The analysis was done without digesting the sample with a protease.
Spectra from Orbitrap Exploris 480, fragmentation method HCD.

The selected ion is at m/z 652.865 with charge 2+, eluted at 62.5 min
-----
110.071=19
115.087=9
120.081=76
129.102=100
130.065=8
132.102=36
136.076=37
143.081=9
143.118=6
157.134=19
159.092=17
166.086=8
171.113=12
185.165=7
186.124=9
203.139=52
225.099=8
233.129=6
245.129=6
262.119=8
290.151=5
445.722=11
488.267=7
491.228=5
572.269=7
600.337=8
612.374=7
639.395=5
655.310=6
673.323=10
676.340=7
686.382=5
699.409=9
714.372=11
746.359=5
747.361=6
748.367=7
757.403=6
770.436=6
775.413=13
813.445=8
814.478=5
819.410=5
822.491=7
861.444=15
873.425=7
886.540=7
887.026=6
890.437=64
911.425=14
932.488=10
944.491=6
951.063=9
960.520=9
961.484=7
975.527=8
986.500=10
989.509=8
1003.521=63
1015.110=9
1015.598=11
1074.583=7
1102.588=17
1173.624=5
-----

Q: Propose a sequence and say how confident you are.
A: AAFNSGKVDIVAI
Probability: 0.99
Runners-up: none found

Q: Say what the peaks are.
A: {"115.087": "a2", "120.081": "F immonium", "132.102": "y1", "143.081": "b2", "143.118": "internal VA-CO", "171.113": "internal VA", "186.124": "internal GK", "203.139": "y2", "262.119": "internal FN", "290.151": "b3", "445.722": "b9(2+)", "491.228": "b5", "676.340": "b7", "757.403": "b8-H2O", "775.413": "b8", "890.437": "b9", "975.527": "a10", "986.500": "b10-NH3", "1003.521": "b10", "1102.588": "b11", "1173.624": "b12"}

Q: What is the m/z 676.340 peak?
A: That peak, m/z 676.340, is b7: the first 7 residues (AAFNSGK), charge 1+.

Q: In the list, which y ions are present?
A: y1 and y2.